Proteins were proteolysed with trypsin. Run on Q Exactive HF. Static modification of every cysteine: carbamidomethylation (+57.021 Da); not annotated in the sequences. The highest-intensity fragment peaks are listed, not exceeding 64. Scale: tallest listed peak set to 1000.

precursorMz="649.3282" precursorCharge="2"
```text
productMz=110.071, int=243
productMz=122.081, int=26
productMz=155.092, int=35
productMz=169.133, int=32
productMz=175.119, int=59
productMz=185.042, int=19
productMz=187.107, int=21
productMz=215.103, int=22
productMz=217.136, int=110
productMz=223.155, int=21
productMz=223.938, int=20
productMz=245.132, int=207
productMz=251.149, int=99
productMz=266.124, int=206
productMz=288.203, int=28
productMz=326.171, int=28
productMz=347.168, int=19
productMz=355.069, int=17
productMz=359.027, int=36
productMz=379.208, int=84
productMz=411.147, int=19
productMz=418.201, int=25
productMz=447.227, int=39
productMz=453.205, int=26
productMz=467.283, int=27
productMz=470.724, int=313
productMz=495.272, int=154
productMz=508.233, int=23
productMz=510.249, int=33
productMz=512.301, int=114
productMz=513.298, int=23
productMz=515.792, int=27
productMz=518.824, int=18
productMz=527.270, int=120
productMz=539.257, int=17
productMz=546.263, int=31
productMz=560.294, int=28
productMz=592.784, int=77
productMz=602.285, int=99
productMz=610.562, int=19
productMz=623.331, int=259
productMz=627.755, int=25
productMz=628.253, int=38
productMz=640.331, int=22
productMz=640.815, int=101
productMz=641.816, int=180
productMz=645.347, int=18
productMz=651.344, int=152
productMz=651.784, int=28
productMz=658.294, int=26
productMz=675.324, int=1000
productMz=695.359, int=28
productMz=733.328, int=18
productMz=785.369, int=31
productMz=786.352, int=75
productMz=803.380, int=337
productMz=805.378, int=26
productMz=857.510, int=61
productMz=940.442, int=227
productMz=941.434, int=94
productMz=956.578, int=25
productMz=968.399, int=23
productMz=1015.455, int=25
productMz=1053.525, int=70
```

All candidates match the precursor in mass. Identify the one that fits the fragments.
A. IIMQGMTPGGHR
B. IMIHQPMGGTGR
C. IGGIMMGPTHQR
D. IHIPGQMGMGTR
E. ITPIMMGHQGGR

The answer is B. Matches (b and y ions) = 4 for A, 12 for B, 3 for C, 3 for D and 2 for E.

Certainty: 99%
Peaks accounted for: 175.119 [y1], 447.227 [y5], 675.324 [y7], 803.380 [y8], 940.442 [y9], 470.724 [y9++], 1053.525 [y10], 527.270 [y10++], 592.784 [y11++], 245.132 [b2], 495.272 [b4], 623.331 [b5], 658.294 [y7-NH3], 785.369 [y8-H2O], 786.352 [y8-NH3], 217.136 [a2], 467.283 [a4], 640.331 [precursor-H2O++], 640.815 [precursor-NH3++], 223.155 [IH-CO internal], 251.149 [IH internal], 266.124 [HQ internal], 379.208 [IHQ internal], 510.249 [MIHQ internal], 110.071 [imm. H]